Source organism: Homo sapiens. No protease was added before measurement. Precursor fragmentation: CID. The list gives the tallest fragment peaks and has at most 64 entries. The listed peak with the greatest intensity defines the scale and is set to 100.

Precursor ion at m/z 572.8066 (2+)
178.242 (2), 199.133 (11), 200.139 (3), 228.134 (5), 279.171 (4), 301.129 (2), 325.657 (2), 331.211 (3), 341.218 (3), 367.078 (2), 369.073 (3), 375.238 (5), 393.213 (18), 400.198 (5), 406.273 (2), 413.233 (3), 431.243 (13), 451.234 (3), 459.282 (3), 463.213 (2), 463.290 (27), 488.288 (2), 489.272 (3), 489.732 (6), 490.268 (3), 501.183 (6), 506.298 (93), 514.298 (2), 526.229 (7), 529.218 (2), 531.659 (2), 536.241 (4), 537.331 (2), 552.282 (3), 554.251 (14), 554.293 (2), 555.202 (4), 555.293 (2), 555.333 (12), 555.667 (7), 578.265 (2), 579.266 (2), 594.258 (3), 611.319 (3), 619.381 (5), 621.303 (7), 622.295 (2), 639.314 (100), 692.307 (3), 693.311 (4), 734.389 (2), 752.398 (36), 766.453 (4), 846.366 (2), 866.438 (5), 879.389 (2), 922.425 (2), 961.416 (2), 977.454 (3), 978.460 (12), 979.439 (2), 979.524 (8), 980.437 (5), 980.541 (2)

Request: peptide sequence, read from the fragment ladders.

The precursor at m/z 572.8066 with charge 2+ has a neutral mass of 1143.599 Da.

y ions, from the C-terminus, starting at water plus a proton (19.018):
y2 279.171: +260.153 = tentatively F + L/I, order unknown
y3 393.213: +114.042 = N
y4 506.298: +113.085 = L/I
y5 619.381: +113.083 = L/I
y6 766.453: +147.072 = F
What is left from the last y ion to MH+: 378.15 = residues left unassigned

b series, reading in from the N-terminus, initial value a proton (1.007):
b 526.229: +525.222 = residues left unassigned
b 639.314: +113.085 = L/I
b 752.398: +113.084 = L/I
b 866.438: +114.040 = N
b 979.524: +113.086 = L/I
The last b ion falls 147.07 short of MH+ minus water, which corresponds to F

Result: [gap 378.15]FLLNLF, incomplete where a mass is shown. Mass does not tell L from I, so L stands for either.

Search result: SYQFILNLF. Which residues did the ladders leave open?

378.15 Da is SYQ, whose residues add up to 378.154.
Calculated mass 1143.596 Da; observed 1143.599 Da.

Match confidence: confident, 99%
Assignments:
m/z 279.17: y2
m/z 393.21: y3
m/z 506.30: y4
m/z 619.38: y5
m/z 766.45: y6
m/z 526.23: b4
m/z 639.31: b5
m/z 752.40: b6
m/z 866.44: b7
m/z 979.52: b8
m/z 488.29: y4-H2O
m/z 489.27: y4-NH3
m/z 621.30: b5-H2O
m/z 734.39: b6-H2O
m/z 611.32: a5
m/z 200.14: internal LN-CO
m/z 228.13: internal LN
m/z 341.22: internal ILN
m/z 552.28: internal YQFI